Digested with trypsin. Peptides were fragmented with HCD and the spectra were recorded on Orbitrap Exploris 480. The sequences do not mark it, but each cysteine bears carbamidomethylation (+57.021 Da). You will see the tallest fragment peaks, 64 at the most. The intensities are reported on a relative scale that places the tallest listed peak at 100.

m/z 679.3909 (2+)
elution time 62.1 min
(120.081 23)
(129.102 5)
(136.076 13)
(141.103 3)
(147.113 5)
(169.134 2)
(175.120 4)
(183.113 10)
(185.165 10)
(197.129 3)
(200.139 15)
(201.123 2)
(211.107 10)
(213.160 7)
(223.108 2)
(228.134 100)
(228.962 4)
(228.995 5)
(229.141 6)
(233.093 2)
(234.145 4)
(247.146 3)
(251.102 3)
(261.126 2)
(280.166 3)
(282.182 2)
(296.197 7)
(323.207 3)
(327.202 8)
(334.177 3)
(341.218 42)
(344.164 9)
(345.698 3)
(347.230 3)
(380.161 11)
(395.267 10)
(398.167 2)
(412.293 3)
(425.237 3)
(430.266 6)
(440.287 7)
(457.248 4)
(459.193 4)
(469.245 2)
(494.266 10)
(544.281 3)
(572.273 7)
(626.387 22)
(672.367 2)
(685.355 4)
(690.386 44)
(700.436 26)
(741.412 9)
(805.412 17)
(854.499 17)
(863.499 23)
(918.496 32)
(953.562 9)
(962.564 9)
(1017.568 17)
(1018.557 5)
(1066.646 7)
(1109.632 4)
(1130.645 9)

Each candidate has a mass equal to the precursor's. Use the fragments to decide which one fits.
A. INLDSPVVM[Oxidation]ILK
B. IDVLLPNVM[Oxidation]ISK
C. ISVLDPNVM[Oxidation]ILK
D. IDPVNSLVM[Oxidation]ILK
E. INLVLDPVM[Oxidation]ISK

Chosen: E (INLVLDPVM[Oxidation]ISK).

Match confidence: almost certain
Labelled peaks: 147.113 (y1 +K) | 234.145 (y2 +S) | 347.230 (y3 +I) | 494.266 (y4 +M[Oxidation]) | 690.386 (y6 +PV) | 345.698 (y6 2+) | 805.412 (y7 +D) | 918.496 (y8 +L) | 1017.568 (y9 +V) | 1130.645 (y10 +L) | 228.134 (b2 +IN) | 341.218 (b3 +L) | 440.287 (b4 +V) | 129.102 (y1-H2O) | 430.266 (y4-CH4SO) | 626.387 (y6-CH4SO) | 741.412 (y7-CH4SO) | 854.499 (y8-CH4SO) | 953.562 (y9-CH4SO) | 1066.646 (y10-CH4SO) | 211.107 (b2-NH3) | 323.207 (b3-H2O) | 200.139 (a2) | 412.293 (a4) | 169.134 (internal-PV-CO) | 183.113 (internal-IS-H2O) | 185.165 (internal-LV-CO) | 197.129 (internal-PV) | 201.123 (internal-IS) | 213.160 (internal-LV) | 261.126 (internal-M[Oxidation]I) | 327.202 (internal-NLV) | 344.164 (internal-PVM[Oxidation]) | 425.237 (internal-VLDP) | 457.248 (internal-PVM[Oxidation]I) | 459.193 (internal-DPVM[Oxidation]) | 544.281 (internal-PVM[Oxidation]IS)